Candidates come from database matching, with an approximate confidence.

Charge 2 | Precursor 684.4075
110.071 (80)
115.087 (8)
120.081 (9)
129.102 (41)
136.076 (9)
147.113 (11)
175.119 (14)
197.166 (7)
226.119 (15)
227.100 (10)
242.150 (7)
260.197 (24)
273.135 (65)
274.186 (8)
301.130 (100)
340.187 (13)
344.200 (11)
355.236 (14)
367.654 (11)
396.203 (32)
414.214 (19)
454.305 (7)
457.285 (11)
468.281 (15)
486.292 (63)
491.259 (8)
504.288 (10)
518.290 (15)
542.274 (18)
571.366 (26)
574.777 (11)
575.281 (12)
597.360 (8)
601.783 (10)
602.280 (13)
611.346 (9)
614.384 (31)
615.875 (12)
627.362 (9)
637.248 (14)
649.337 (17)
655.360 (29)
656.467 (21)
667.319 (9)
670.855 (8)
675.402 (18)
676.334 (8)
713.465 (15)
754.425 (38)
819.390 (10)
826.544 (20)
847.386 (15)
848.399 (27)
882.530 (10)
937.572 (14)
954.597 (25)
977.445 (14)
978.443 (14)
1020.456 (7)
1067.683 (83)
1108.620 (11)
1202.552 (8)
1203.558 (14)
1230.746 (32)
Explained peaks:
- imm. H, 110.071
- y1-H2O, 129.102
- imm. Y, 136.076
- y1, 147.113
- internal-LQ, 242.150
- y2, 260.197
- a2, 273.135
- b2, 301.130
- internal-PEL, 340.187
- internal-LQL, 355.236
- b3-H2O, 396.203
- b3, 414.214
- internal-LQLV, 454.305
- y4-H2O, 468.281
- y4, 486.292
- b4, 542.274
- y5-NH3, 597.360
- b10 2+, 611.346
- y5, 614.384
- y10 2+, 615.875
- a5, 627.362
- b5, 655.360
- precursor-H2O 2+, 675.402
- y6, 713.465
- b6, 754.425
- y7, 826.544
- b7, 882.530
- y8-NH3, 937.572
- y8, 954.597
- y9, 1067.683
- b9, 1108.620
- y10, 1230.746
What it could be:
1. HYLQLVKPELK (confidence 99%)
Modifications: none; Chemical formula: C65H106N16O16; Theoretical neutral mass: 1366.7973 Da; Explained intensity: 69%
Another precursor seems to contribute: GCNHGPAPIPQEGNWTQSR, 3+, precursor 683.65. Ions: y1 175.119, y4 491.259, b7 637.248, b9 847.386, y7 848.399, y8 977.445, y10 1202.552

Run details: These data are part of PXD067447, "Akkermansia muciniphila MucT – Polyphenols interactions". The sample was sourced from Akkermansia muciniphila ATCC BAA-835. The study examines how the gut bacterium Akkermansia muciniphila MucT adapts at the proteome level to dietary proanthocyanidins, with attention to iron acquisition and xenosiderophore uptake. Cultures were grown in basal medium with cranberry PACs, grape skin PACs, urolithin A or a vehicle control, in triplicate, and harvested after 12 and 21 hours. Sample conditions: strain: MucT (ATCC BAA-835); material: cells; medium: basal medium; treatment: vehicle control; time: 12 h. Enzyme used for proteolysis: trypsin. Tandem mass spectra were obtained on Orbitrap Exploris 480 by means of HCD fragmentation.